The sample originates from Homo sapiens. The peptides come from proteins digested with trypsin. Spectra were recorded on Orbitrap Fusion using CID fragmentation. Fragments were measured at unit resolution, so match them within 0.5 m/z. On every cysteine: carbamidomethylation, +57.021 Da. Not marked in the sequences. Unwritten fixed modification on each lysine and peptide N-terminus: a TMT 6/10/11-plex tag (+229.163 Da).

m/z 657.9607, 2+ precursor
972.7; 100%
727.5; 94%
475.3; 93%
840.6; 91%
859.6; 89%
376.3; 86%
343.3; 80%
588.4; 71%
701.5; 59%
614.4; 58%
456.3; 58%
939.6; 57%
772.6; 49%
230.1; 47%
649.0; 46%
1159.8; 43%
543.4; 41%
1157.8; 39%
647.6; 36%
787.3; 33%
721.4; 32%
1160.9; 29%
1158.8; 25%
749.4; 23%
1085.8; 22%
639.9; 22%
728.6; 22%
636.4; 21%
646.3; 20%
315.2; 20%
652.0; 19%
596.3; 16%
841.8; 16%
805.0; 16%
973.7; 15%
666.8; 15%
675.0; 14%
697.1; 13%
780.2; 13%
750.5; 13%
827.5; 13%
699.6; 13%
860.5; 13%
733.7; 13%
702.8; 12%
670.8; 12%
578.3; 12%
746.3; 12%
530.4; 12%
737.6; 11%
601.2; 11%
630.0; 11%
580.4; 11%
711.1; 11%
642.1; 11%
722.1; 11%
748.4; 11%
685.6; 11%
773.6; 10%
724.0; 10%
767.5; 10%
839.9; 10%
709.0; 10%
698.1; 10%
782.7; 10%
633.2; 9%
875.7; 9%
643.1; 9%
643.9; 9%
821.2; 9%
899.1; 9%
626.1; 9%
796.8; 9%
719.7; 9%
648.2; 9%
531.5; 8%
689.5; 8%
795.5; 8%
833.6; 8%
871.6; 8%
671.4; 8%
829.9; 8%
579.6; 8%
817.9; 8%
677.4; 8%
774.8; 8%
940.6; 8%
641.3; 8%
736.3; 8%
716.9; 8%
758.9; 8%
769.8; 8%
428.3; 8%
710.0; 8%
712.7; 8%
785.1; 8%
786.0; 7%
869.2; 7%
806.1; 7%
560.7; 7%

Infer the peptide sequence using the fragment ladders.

The precursor ion at m/z 657.9607 carries charge 2+, so its neutral mass is 1313.907 Da.

Start at 19.018 (water plus a proton) and follow the y series from the C-terminus:
y1 376.3: +357.3 = K(+229.16)
y2 475.3: +99.0 = V
y3 588.4: +113.1 = L/I
y4 701.5: +113.1 = L/I
y5 772.6: +71.1 = A
y6 859.6: +87.0 = S
y7 972.7: +113.1 = L/I
Step from the final y ion to the whole peptide (MH+): 342.2 = L/I with the terminal +229.16

b-ion series, N-terminus onward, starting at 1.007 (a proton):
b1 343.3: +342.3 = L/I with the terminal +229.16
b2 456.3: +113.0 = L/I
b3 543.4: +87.1 = S
b4 614.4: +71.0 = A
b5 727.5: +113.1 = L/I
b6 840.6: +113.1 = L/I
b7 939.6: +99.0 = V
MH+ less water exceeds the last b ion by 357.3, corresponding to K(+229.16)

Assigned peptide ILSALIVK, theoretical mass 1313.905 Da. The steps do not tell L from I, so the letters chosen there are not shown by the ladders.

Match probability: 99%
Annotation: y1 376.3; y2 475.3; y3 588.4; y4 701.5; y5 772.6; y6 859.6; y7 972.7; b1 343.3; b2 456.3; b3 543.4; b4 614.4; b5 727.5; b6 840.6; b7 939.6; b4-H2O 596.3; a1 315.2; a2 428.3; prec-H2O(2+) 649.0; b5+i 728.6; y5+i 773.6; b6+i 841.8; y6+i 860.5; b7+i 940.6; y7+i 973.7